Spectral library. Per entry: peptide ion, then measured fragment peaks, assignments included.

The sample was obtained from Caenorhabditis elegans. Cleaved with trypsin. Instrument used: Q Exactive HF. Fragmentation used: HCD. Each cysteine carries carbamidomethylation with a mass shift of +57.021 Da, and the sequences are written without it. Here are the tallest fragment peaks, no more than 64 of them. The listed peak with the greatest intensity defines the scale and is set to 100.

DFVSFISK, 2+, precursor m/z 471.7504
68.92 5
68.93 15
68.94 3
70.07 6
72.08 25 Imm-V
72.60 3
84.08 4 Imm-K-NH3
86.10 32 Imm-L/I
88.04 4 a1
97.99 7
120.08 53 Imm-F
129.10 11 y1-H2O
136.08 5
147.11 11 y1
148.79 3
175.09 11
217.10 4
219.15 4
228.62 3
228.64 3
234.12 7
234.15 25 y2
235.11 100 a2
245.09 3 b2-H2O
251.10 6
263.10 19 b2
316.17 16
494.30 5 y4
581.33 24 y5
680.40 18 y6
682.46 11
Certainty: 99%

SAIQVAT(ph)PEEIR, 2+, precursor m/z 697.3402
97.99 7
101.07 25 Imm-Q
120.04 6
129.10 3
131.08 13 a2
131.12 11
159.08 31 b2
175.12 22 y1
183.11 3
185.13 3 AI internal
200.14 17 QV-CO internal
225.12 6
227.14 12
228.13 14 QV internal
228.94 5
228.96 6
242.15 85 IQ internal
254.15 5 b3-H2O
270.14 24
272.16 43 b3
288.16 20
288.20 31 y2
289.19 10
313.19 10 AIQ internal
341.18 4
341.22 4 IQV internal
351.17 4
364.20 5
365.18 5
368.19 4
382.21 6 b4-H2O
399.21 4 y7-H3PO4++
400.22 30 b4
417.25 11 y3
432.20 4
487.26 6
488.27 6
499.28 12 b5
503.77 4
504.26 34
552.76 6 y9-H2O++
643.34 100 y5
722.38 4
726.38 39 y6-H3PO4
765.41 6
766.41 13
797.42 94 y7-H3PO4
806.34 4 y6-H2O
824.35 5 y6
863.38 13
895.40 35 y7
896.49 53 y8-H3PO4
914.50 5
994.46 32 y8
1006.52 10
1007.52 17
1008.51 6 b10-H3PO4
1024.54 15 y9-H3PO4
1104.50 5 y9-H2O
1105.50 20 y9-NH3
Certainty: 99%